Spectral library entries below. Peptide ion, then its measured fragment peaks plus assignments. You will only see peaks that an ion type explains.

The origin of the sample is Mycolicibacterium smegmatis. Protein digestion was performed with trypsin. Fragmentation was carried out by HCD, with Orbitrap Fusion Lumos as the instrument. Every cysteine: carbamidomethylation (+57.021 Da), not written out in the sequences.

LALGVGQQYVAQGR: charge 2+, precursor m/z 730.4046
157.133 | 14 <a2>
171.111 | 4 <int. LG>
175.118 | 5 <y1>
185.127 | 24 <b2>
232.139 | 18 <y2>
242.149 | 10 <int. ALG>
270.180 | 10 <int. LGV>
314.144 | 3 <int. GQQ>
327.237 | 5 <a4>
341.217 | 17 <int. ALGV>
355.232 | 14 <b4>
360.197 | 17 <y3>
426.306 | 15 <a5>
431.234 | 45 <y4>
454.300 | 6 <b5>
477.207 | 4 <int. GQQY>
495.241 | 7 <y9-NH3^2+>
503.754 | 5 <y9^2+>
530.302 | 22 <y5>
553.287 | 4 <y10^2+>
581.801 | 3 <y11^2+>
582.299 | 4 <y11^2+ isotope>
629.831 | 4 <y12-NH3^2+>
638.341 | 18 <y12^2+>
693.364 | 37 <y6>
721.396 | 4 <precursor-H2O^2+>
804.397 | 3 <y7-NH3>
821.422 | 32 <y7>
932.452 | 4 <y8-NH3>
949.479 | 18 <y8>
989.474 | 10 <y9-NH3>
1006.501 | 100 <y9>
1105.567 | 11 <y10>
1162.591 | 31 <y11>
1275.679 | 4 <y12>
P(correct): 99%